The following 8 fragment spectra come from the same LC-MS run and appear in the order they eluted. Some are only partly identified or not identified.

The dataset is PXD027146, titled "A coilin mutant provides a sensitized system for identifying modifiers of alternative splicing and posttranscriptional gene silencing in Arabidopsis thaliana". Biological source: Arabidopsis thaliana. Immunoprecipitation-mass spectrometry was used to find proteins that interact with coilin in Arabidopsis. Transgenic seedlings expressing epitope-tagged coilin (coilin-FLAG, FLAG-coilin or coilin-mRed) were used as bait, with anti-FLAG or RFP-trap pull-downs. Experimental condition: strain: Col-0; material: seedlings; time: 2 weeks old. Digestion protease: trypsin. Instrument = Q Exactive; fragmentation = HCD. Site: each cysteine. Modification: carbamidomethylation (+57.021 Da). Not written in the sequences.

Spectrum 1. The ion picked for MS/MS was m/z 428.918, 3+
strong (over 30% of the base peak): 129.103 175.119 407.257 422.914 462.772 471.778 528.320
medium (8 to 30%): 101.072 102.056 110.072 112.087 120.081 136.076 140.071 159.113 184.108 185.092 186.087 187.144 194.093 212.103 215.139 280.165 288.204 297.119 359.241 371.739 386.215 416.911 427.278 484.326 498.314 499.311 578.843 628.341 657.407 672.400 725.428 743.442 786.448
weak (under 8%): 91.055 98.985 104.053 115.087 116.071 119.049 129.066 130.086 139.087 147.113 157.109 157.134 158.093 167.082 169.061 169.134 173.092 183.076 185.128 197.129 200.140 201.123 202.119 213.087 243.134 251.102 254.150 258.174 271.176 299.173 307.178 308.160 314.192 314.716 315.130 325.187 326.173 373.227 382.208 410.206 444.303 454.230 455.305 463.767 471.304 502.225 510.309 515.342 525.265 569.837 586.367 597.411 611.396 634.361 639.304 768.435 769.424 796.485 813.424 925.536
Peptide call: not identified

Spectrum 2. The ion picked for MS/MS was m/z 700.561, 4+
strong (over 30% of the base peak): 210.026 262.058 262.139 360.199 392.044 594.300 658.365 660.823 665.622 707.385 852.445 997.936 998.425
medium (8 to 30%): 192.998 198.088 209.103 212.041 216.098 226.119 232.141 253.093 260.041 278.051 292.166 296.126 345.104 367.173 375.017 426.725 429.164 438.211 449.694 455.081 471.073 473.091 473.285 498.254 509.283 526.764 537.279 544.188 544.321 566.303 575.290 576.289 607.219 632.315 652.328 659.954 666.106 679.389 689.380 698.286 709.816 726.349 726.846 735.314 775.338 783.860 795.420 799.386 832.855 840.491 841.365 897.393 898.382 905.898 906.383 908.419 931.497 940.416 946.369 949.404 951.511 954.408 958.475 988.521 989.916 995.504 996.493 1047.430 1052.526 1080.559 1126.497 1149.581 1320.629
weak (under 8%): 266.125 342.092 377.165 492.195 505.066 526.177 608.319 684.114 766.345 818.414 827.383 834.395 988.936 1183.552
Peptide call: no confident match

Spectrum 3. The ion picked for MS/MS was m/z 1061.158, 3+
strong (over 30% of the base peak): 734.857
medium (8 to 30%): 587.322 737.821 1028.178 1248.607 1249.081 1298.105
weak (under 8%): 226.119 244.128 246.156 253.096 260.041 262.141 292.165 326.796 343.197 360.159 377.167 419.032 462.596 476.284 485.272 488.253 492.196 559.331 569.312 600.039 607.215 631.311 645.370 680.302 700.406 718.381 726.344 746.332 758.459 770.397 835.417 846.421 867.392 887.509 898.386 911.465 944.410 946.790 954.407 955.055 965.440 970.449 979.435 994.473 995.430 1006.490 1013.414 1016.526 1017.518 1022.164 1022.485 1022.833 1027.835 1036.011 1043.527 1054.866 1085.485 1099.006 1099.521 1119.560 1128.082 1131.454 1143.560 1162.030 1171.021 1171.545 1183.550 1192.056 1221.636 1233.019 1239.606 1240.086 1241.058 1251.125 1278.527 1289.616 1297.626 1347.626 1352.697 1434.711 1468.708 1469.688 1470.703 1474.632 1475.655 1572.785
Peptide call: none found

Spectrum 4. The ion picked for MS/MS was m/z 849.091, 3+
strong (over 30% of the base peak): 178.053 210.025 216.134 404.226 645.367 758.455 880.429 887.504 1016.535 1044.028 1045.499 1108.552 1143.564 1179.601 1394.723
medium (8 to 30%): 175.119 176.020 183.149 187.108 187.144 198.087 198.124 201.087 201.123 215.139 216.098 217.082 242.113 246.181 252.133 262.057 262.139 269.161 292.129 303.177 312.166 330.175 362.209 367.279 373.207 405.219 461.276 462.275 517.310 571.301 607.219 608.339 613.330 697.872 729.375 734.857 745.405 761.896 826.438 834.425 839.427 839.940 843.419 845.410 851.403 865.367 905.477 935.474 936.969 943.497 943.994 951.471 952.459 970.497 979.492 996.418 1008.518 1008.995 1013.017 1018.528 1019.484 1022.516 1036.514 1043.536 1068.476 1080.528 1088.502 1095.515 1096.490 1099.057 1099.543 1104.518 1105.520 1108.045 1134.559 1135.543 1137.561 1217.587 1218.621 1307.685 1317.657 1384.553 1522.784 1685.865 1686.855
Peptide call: SNRGGWTTYKTATVAAMGEGFIAR (prob. 0.40)
Marked peaks: 175.119 [y1], 697.872 [y14 2+], 761.896 [y15 2+], 834.425 [y16-H2O 2+], 843.419 [precursor-NH3 3+], 880.429 [y8], 935.474 [y18-H2O 2+], 951.471 [y9], 1022.516 [y10], 1394.723 [y14], 1522.784 [y15], 1685.865 [y16], 1686.855 [y16 iso1]

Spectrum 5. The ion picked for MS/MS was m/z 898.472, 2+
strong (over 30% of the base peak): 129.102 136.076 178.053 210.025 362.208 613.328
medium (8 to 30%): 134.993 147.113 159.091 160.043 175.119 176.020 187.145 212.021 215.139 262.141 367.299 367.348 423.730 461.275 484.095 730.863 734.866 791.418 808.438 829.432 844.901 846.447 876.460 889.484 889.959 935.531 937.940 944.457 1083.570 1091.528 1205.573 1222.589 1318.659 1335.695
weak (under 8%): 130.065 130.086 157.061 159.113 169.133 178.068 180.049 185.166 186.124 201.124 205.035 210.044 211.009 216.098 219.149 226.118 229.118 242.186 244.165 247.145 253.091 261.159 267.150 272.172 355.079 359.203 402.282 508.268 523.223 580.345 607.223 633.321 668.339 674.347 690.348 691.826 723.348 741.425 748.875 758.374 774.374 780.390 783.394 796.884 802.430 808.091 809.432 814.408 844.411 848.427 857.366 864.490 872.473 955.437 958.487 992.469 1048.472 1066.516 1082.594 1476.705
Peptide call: TLFVINFDAQNTRTR (prob. 0.80)
Marked peaks: 175.119 [y1], 187.145 [a2], 215.139 [b2], 359.203 [internal TRT], 362.208 [b3], 423.730 [y7 2+], 461.275 [b4], 668.339 [y11 2+], 791.418 [y13 2+], 829.432 [y7-NH3], 846.447 [y7], 889.959 [precursor-NH3 2+], 944.457 [y8-NH3], 1091.528 [y9-NH3], 1205.573 [y10-NH3], 1222.589 [y10], 1318.659 [y11-NH3]

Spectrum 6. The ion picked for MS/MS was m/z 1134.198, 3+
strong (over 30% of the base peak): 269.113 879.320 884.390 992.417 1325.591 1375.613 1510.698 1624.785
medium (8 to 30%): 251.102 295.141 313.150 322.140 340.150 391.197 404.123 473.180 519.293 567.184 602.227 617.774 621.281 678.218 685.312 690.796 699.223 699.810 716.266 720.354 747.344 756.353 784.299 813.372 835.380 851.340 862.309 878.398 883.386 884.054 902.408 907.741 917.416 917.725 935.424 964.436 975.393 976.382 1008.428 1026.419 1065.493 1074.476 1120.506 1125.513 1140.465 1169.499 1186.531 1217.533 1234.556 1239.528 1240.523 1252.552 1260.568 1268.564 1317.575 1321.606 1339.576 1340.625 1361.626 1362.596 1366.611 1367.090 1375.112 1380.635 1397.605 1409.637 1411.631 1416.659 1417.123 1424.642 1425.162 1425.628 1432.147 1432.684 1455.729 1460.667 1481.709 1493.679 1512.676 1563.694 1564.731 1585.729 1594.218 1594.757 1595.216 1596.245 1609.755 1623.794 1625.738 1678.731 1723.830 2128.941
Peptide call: no confident match

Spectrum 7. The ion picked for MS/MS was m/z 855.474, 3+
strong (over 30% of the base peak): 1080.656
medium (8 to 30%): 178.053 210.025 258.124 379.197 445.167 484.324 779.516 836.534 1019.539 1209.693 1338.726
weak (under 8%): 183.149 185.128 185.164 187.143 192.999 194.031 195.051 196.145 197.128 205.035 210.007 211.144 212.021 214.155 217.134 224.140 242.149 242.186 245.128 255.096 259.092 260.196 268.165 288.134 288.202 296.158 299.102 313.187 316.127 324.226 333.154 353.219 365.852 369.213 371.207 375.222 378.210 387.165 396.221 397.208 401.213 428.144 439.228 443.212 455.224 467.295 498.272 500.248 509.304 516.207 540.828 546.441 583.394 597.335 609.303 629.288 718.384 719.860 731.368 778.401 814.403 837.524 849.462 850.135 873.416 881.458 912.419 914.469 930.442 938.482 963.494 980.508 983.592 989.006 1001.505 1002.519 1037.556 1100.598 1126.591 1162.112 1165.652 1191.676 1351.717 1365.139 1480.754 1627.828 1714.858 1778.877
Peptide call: no confident match

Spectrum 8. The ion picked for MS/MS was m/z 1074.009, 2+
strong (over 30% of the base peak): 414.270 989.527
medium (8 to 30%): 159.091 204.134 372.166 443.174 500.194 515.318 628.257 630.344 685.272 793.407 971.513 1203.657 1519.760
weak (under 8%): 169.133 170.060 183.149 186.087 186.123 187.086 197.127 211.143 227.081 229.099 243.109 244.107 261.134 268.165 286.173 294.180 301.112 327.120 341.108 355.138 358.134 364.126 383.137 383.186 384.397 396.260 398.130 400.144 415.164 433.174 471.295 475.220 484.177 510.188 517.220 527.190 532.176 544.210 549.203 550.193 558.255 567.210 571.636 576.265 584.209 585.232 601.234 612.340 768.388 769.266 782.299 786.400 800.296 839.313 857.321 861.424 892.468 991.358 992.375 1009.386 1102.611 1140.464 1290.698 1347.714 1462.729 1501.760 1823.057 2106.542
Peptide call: not identified